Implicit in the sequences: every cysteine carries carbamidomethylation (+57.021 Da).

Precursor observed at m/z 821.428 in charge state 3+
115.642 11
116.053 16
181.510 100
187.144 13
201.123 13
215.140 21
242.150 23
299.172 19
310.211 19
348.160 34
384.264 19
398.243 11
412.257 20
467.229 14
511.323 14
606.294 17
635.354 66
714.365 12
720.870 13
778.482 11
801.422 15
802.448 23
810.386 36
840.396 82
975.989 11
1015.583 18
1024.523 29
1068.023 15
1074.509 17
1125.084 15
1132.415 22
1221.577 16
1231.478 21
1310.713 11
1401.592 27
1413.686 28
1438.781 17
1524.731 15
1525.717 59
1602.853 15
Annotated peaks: 187.144 is a2, 215.140 is b2, 310.211 is b3-H2O, 635.354 is y6, 801.422 is y16^2, 975.989 is y19^2, 1015.583 is y10, 1024.523 is y20^2, 1068.023 is y21^2, 1310.713 is y13, 1438.781 is y15
First choice: LTISPDYAYGATGHPGIIPPHATL [0.90]
Mods: none
Monoisotopic mass: 2461.2642 Da
Explained intensity: 24%
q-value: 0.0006
Neutral mass: 2461.262 Da
Order taken from the database: L1-T2, D6-A8, G10-A11, T12-H14, P15-I18, P19-L24

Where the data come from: Sampled organism(s): Homo sapiens. The study asks which post-translational modifications leucyl-tRNA synthetase (LARS) acquires when cells are stimulated with amino acids, linked to its lysosomal, mTORC1-activating role. FLAG-tagged LARS expressed in HEK293T cells was affinity-purified after 24 h amino acid starvation or after 1 h amino acid restimulation, and the LARS gel band was analysed for phosphorylation. Sample details: strain: HEK293T; material: cells; genotype: overexpression of FLAG-tagged LARS; extract: anti-FLAG affinity purification, in-gel digest of LARS band. The digestion used trypsin. Acquisition was done on Orbitrap Eclipse.